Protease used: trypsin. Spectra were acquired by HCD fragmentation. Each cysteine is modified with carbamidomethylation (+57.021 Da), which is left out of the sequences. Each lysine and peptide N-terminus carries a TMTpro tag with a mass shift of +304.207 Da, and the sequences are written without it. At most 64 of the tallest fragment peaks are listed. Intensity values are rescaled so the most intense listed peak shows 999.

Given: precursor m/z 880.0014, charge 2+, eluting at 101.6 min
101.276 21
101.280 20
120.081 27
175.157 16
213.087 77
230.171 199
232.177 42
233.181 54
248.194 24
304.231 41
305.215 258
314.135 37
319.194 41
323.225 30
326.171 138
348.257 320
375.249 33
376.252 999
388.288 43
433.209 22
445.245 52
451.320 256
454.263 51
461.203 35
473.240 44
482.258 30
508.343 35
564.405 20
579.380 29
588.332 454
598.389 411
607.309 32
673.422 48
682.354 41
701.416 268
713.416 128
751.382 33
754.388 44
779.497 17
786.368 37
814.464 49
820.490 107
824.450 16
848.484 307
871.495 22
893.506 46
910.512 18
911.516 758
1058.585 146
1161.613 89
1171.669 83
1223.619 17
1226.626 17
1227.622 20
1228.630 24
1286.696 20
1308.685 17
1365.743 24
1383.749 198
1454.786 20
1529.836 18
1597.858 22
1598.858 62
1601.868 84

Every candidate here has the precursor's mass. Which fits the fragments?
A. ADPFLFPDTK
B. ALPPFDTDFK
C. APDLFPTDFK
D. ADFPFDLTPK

C
Ion types: b and y; matched: 8 for A, 8 for B, 15 for C and 4 for D.

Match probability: 99%
Fragment matches: 120.081 immonium F; 213.087 internal PD; 305.215 whole tag; 314.135 internal PTD; 326.171 internal PDL; 348.257 a1; 376.252 b1; 451.320 y1; 461.203 internal FPTD; 473.240 internal PDLF; 588.332 b3; 598.389 y2; 673.422 a4; 701.416 b4; 713.416 y3; 814.464 y4; 820.490 a5; 848.484 b5; 871.495 parent-NH3²⁺; 893.506 y5-H2O; 911.516 y5; 1058.585 y6; 1161.613 b8; 1171.669 y7; 1286.696 y8; 1308.685 b9; 1365.743 y9-H2O; 1383.749 y9